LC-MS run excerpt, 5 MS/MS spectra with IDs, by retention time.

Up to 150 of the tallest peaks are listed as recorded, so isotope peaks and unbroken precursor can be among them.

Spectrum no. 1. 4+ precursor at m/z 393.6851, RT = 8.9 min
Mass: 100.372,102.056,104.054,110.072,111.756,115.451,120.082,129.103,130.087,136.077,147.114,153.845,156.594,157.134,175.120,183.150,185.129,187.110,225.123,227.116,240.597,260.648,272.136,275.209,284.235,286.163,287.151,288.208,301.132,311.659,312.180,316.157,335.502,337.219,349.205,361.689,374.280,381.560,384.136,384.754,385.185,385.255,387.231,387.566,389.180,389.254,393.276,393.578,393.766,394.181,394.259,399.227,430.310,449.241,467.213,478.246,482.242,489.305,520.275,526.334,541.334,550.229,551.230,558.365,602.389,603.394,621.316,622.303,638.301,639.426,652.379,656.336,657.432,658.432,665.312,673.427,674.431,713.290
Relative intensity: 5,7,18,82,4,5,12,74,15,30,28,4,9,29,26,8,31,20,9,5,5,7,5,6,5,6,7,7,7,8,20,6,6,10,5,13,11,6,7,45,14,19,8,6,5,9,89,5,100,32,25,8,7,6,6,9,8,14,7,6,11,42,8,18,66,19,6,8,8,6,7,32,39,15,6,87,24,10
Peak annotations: 175.120 [y1 +R], 312.180 [y2 +H], 156.594 [y2 2+], 449.241 [y3 +H], 225.123 [y3 2+], 520.275 [y4 +A], 621.316 [y5 +T], 361.689 [y6 2+ +T], 287.151 [y7 3+ +H], 272.136 [b2 +RD], 550.229 [b4 +YD], 713.290 [b5 +Y], 389.180 [precursor-H2O 4+], 110.072 [imm H], 136.077 [imm Y], 551.230 [b4 isotope]
Proposed sequence: RDYDYHTTAHHR
Confidence: 99%
Could also be: none
Probable second peptide in the scan: KVQIGIK (2+, m/z 393.27): 147.114 [y1], 526.334 [b5], 558.365 [y5], 639.426 [b6], 657.432 [y6]

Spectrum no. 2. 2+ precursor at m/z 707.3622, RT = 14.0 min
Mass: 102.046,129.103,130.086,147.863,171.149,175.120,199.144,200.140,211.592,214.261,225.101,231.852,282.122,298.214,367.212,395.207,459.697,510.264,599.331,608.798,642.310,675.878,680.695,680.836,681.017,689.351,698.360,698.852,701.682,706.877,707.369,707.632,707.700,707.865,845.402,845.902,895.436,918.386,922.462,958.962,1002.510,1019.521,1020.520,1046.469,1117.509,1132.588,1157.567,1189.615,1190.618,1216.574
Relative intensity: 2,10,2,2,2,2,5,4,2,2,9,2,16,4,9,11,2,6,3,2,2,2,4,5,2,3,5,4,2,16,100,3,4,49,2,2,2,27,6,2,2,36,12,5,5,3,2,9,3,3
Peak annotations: 175.120 [y1 +R], 922.462 [y8], 1019.521 [y9 +P], 510.264 [y9 2+], 1132.588 [y10 +L], 1189.615 [y11 +G], 225.101 [b2 +SH], 282.122 [b3 +G], 395.207 [b4 +L], 1002.510 [y9-NH3], 367.212 [a4], 698.360 [precursor-H2O 2+], 698.852 [precursor-NH3 2+], 1020.520 [y9 isotope], 1190.618 [y11 isotope]
Proposed sequence: SHGLPPSVYETAR
Confidence: 90%
Could also be: none

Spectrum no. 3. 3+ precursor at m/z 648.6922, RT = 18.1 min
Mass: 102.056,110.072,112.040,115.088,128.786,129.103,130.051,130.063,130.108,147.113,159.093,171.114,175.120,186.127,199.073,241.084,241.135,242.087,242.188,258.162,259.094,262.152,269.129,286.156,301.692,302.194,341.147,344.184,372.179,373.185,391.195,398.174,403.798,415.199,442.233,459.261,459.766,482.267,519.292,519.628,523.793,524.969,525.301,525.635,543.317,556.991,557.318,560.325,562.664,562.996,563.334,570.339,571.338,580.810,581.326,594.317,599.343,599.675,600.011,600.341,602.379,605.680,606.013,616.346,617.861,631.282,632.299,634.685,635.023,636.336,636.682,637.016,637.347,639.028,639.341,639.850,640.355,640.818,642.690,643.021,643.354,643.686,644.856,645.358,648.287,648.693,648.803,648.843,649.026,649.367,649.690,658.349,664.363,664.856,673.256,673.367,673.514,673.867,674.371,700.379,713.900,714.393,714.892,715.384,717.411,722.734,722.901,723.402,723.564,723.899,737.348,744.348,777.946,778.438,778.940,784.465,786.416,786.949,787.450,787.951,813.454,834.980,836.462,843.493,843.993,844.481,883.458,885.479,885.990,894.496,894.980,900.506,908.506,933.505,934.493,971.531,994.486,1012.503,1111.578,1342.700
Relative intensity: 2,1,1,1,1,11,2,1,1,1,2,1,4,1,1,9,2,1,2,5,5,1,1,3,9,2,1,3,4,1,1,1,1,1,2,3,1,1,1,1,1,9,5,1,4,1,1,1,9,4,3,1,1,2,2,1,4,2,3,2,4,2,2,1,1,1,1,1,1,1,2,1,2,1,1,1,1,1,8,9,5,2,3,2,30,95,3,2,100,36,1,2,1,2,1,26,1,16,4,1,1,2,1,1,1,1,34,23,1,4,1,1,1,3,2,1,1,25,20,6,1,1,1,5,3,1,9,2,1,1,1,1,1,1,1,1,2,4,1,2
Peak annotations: 175.120 [y1 +R], 602.379 [y5], 301.692 [y5 2+], 717.411 [y6 +D], 459.261 [y8 2+ +SL], 580.810 [y10 2+ +NE], 644.856 [y11 2+ +K], 673.367 [y12 2+ +G], 722.901 [y13 2+ +V], 786.949 [y14 2+ +K], 524.969 [y14 3+], 843.493 [y15 2+ +I], 562.664 [y15 3+], 605.680 [y16 3+ +E], 130.051 [b1 +(+42.01)-S], 259.094 [b2 +E], 372.179 [b3 +I], 599.343 [b5 +KV], 784.465 [b7 +GK], 1342.700 [b12], 885.479 [b16 2+], 700.379 [y6-NH3], 664.363 [y12-H2O 2+], 664.856 [y12-NH3 2+], 713.900 [y13-H2O 2+], 714.393 [y13-NH3 2+], 777.946 [y14-H2O 2+], 778.438 [y14-NH3 2+], 834.980 [y15-NH3 2+], 241.084 [b2-H2O], 482.267 [b4-H2O], 639.341 [b6-NH3], 102.056 [a1], 344.184 [a3], 642.690 [precursor-H2O 3+], 648.693 [precursor 3+], 242.188 [int(IK)], 242.087 [b2-H2O isotope], 302.194 [y5 2+ isotope], 373.185 [b3 isotope], 459.766 [y8 2+ isotope], 525.301 [y14 3+ isotope], 525.635 [y14 3+ 2nd isotope], 562.996 [y15 3+ isotope], 563.334 [y15 3+ 2nd isotope], 600.341 [b5 isotope], 606.013 [y16 3+ isotope], 643.021 [precursor-H2O 3+ isotope], 643.354 [precursor-H2O 3+ 2nd isotope], 643.686 [precursor-H2O 3+ 3rd isotope], 645.358 [y11 2+ isotope], 649.026 [precursor 3+ isotope], 673.867 [y12 2+ isotope], 674.371 [y12 2+ 2nd isotope], 714.892 [y13-NH3 2+ isotope], 723.402 [y13 2+ isotope], 723.899 [y13 2+ 2nd isotope], 778.940 [y14-NH3 2+ isotope], 787.450 [y14 2+ isotope], 787.951 [y14 2+ 2nd isotope], 843.993 [y15 2+ isotope]
Proposed sequence: (+42.01)-SEIKVGKNESLDSALRR
Confidence: 99%
Could also be: none
Probable second peptide in the scan: WVEPQDPEVAK (2+, m/z 649.33): 147.113 [y1], 286.156 [b2], 415.199 [b3], 543.317 [y5], 658.349 [y6], 883.458 [y8], 1012.503 [y9]

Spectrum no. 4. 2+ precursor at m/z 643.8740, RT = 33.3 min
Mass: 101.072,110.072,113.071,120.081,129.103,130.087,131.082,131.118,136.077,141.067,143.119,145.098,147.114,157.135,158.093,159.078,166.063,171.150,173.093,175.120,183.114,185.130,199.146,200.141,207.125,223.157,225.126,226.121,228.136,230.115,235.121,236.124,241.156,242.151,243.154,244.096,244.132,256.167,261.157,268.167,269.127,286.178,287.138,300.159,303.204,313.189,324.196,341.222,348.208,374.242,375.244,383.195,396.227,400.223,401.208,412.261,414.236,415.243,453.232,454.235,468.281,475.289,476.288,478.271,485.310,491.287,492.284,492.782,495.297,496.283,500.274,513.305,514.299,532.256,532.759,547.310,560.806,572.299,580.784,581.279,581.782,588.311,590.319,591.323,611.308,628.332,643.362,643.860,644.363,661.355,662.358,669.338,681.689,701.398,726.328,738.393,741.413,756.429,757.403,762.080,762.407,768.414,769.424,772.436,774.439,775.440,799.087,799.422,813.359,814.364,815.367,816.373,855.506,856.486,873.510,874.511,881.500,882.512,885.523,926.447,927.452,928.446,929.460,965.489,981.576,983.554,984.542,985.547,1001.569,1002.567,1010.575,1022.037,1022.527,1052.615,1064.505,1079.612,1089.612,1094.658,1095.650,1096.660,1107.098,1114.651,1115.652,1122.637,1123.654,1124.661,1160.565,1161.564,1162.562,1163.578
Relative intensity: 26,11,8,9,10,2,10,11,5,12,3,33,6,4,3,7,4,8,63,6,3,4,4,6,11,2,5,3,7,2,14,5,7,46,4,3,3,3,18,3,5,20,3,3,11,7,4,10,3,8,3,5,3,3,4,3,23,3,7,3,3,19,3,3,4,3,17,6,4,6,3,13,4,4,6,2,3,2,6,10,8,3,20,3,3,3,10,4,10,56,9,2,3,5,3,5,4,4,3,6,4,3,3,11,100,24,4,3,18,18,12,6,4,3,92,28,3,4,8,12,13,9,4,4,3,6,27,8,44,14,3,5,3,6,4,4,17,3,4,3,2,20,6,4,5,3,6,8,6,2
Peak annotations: 147.114 [y1 +K], 261.157 [y2 +N], 374.242 [y3 +L], 475.289 [y4 +T], 590.319 [y5 +D], 661.355 [y6 +A], 774.439 [y7 +L], 873.510 [y8 +V], 1001.569 [y9 +Q], 1114.651 [y10 +L], 173.093 [b2 +TA], 286.178 [b3 +L], 414.236 [b4 +Q], 513.305 [b5 +V], 129.103 [y1-H2O], 130.087 [y1-NH3], 244.132 [y2-NH3], 756.429 [y7-H2O], 855.506 [y8-H2O], 856.486 [y8-NH3], 983.554 [y9-H2O], 984.542 [y9-NH3], 492.284 [y9-H2O 2+], 268.167 [b3-H2O], 396.227 [b4-H2O], 495.297 [b5-H2O], 496.283 [b5-NH3], 145.098 [a2], 485.310 [a5], 157.135 [int(AL-CO)], 185.130 [int(AL)], 200.141 [int(QV-CO)], 228.136 [int(QV)], 242.151 [int(LQ)], 300.159 [int(LAD)], 313.189 [int(ALQ)], 341.222 [int(LQV)], 401.208 [int(LADT)], 412.261 [int(ALQV)], 101.072 [imm Q], 243.154 [int(LQ) isotope], 375.244 [y3 isotope], 415.243 [b4 isotope], 476.288 [y4 isotope], 492.782 [y9-H2O 2+ isotope], 591.323 [y5 isotope], 662.358 [y6 isotope], 775.440 [y7 isotope], 874.511 [y8 isotope], 985.547 [y9-NH3 isotope], 1002.567 [y9 isotope], 1115.652 [y10 isotope]
Proposed sequence: TALQVLADTLNK
Confidence: 99%
Could also be: none
Probable second peptide in the scan: GTQAAVLVDRFHIPHISTGDMFR (4+, m/z 642.84): 159.078 [b2], 175.120 [y1], 287.138 [b3], 453.232 [y3], 726.328 [y6], 813.359 [y7], 926.447 [y8], 1160.565 [y10]

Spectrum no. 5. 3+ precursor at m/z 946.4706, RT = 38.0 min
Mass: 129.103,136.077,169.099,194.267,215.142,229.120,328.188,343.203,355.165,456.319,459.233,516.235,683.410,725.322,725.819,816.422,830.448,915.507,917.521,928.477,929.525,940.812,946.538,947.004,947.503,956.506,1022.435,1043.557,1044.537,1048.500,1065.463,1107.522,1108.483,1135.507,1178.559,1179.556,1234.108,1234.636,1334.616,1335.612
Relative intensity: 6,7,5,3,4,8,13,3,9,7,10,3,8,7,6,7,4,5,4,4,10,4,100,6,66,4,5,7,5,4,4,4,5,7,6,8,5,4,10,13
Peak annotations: 456.319 [y4], 343.203 [y6 2+ +ND], 816.422 [y7 +M], 915.507 [y8 +V], 1043.557 [y9 +Q], 1065.463 [b8], 1178.559 [b9 +I], 129.103 [y1-H2O], 355.165 [b3-NH3], 136.077 [imm Y], 1179.556 [b9 isotope]
Proposed sequence: NKEQDYTWIPAADYVQVMNDPVLK
Confidence: 90%
Could also be: none

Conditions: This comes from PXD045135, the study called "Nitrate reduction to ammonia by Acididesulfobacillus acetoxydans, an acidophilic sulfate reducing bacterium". The sample was prepared from Acididesulfobacillus acetoxydans. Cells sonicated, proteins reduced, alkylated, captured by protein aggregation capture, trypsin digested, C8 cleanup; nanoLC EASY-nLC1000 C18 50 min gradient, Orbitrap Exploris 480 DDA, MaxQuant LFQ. Conditions of this sample: strain: DSM 29876; material: cells; medium: anoxic basal medium with glycerol and yeast extract; time: mid-exponential phase; treatment: nitrate as electron acceptor (20 mM nitrate). For digestion, trypsin was used. Spectra were recorded on Orbitrap Exploris 480 using HCD fragmentation.